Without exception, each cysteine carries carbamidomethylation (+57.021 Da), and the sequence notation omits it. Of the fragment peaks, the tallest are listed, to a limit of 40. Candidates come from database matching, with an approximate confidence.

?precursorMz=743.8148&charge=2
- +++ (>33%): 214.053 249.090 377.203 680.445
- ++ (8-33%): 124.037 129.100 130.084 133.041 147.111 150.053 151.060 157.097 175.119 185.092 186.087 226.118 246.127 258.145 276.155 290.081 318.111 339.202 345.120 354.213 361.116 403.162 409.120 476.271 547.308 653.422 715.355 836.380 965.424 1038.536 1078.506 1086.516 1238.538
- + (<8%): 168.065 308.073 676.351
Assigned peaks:
b2 249.090
y3 377.203
y8 965.424
y10 1238.538
y1 147.111
y7 836.380
b3 409.120
b2-CH4SO 185.092
y9 1078.506
y5 547.308
int(CEA) 361.116
y4 476.271
y2-H2O 258.145
int(CLE) 403.162
y2 276.155
y1-NH3 130.084
b3-CH4SO 345.120
y6 676.351
Best candidate: TM[Oxidation]CLECEAVTEK
ID confidence: near certain
PTMs: oxidation on M2
Elemental formula: C58H99N15O24S3
Error: +0.1 ppm
Bonds covered: 10 of 11
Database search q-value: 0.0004
Residues whose order the peaks leave open: T1-M2

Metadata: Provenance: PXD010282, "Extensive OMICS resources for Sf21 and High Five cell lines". The study's record names Spodoptera frugiperda and Trichoplusia ni. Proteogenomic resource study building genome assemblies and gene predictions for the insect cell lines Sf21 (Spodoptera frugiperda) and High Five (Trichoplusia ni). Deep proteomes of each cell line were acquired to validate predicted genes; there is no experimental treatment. Sample details: strain: Sf21; material: cells; extract: tryptic peptides, high pH reversed-phase prefractionated; method: MaxQuant Andromeda peak list, HCD FTMS. The proteins underwent trypsin digestion. The peak lists were processed by MaxQuant, which moves fragments of known charge to their 1+ m/z.